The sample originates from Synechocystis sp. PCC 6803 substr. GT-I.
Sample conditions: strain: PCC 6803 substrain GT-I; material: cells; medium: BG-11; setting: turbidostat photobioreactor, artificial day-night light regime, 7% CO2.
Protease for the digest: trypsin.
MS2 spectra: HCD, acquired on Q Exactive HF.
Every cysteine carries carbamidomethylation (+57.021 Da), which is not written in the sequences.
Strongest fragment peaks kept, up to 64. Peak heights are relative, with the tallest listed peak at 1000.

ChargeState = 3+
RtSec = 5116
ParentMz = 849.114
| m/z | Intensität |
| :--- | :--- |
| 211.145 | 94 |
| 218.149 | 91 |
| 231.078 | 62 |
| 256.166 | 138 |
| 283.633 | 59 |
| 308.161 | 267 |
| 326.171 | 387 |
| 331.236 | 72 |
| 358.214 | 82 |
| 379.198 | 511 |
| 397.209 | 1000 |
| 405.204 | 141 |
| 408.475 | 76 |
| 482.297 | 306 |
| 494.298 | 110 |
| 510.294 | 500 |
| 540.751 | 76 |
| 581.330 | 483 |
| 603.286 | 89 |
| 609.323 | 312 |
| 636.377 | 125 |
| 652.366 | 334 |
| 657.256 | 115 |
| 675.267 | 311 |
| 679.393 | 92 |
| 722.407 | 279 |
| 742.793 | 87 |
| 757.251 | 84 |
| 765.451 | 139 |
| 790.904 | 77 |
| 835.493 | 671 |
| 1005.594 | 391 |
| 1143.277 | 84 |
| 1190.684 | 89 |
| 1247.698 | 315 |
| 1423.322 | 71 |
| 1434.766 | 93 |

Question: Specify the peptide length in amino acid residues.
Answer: 25 residues.

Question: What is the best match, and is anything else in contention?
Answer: [Gln->pyro-Glu]-QLTAIAALAEM[Oxidation]GEGGQGILLDYLAK - 0.99

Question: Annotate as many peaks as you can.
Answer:
m/z 218.149: y2
m/z 256.166: int AIA
m/z 308.161: b3-H2O
m/z 326.171: b3
m/z 331.236: y3
m/z 379.198: b4-H2O
m/z 397.209: b4
m/z 482.297: a5
m/z 494.298: y4
m/z 510.294: b5
m/z 581.330: b6
m/z 609.323: y5
m/z 652.366: b7
m/z 722.407: y6
m/z 765.451: b8
m/z 790.904: y15++
m/z 835.493: y7
m/z 1005.594: y9
m/z 1190.684: y11
m/z 1247.698: y12